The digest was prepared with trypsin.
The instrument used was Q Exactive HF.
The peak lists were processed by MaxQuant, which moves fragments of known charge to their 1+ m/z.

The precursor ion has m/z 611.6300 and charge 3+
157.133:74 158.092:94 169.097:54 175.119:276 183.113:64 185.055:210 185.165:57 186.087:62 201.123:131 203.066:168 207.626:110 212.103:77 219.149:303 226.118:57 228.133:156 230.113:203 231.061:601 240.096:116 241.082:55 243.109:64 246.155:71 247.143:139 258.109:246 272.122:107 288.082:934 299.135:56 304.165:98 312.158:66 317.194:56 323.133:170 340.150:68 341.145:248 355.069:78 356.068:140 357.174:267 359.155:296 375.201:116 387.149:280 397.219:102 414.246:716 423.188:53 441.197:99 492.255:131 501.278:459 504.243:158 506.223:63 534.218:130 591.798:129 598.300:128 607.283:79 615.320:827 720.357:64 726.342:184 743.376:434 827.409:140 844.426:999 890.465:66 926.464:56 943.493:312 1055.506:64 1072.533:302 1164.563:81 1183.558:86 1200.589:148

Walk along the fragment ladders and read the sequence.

The precursor's neutral mass is 1831.868 Da, given m/z 611.6300 and charge 3+.

y-ion series, C-terminus onward, starting at 19.018 (water plus a proton):
y1 175.119: +156.101 = R
y2 246.155: +71.036 = A
y3 317.194: +71.039 = A
y4 414.246: +97.052 = P
y5 501.278: +87.032 = S
y6 615.320: +114.042 = N
y7 743.376: +128.056 = Q
y8 844.426: +101.050 = T
y9 943.493: +99.067 = V
y10 1072.533: +129.040 = E
y11 1200.589: +128.056 = Q
Beyond the last y ion, up to the whole peptide (MH+): 632.29 = a stretch of undetermined residues

The b series goes from the N-terminus, and its starting value is a proton (1.007):
b2 231.061: +230.054 = tentatively D + D
b3 288.082: +57.021 = G
b4 387.149: +99.067 = V
b5 534.218: +147.069 = F

Joining the ladders at b 534.218 and y 1200.589: 99.08 = V

From these steps alone: (230.054 Da)GVFVQEVTQNSPAAR.

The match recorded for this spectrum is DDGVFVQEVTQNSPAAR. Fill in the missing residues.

230.054: DD, 230.054 by calculation
Calculated mass 1831.870 Da; observed 1831.868 Da.

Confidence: confident, 99%
Ions assigned: 158.092 = y1-NH3, 169.097 = int(PA), 175.119 = y1, 183.113 = int(VT-H2O), 201.123 = int(VT), 203.066 = a2, 207.626 = y4^2+, 212.103 = int(TQ-H2O), 219.149 = int(VF-CO), 228.133 = int(VQ), 230.113 = int(TQ), 231.061 = b2, 240.096 = int(QE-H2O), 243.109 = int(QN), 246.155 = y2, 247.143 = int(VF), 258.109 = int(QE), 272.122 = int(DGV), 288.082 = b3, 299.135 = int(NSP), 304.165 = int(GVF), 317.194 = y3, 357.174 = int(VQE), 359.155 = a4, 375.201 = int(FVQ), 387.149 = b4, 397.219 = y4-NH3, 414.246 = y4, 501.278 = y5, 504.243 = int(FVQE), 506.223 = a5, 534.218 = b5, 591.798 = y11-H2O^2+, 615.320 = y6, 743.376 = y7, 844.426 = y8, 926.464 = y9-NH3, 943.493 = y9, 1055.506 = y10-NH3, 1072.533 = y10, 1183.558 = y11-NH3, 1200.589 = y11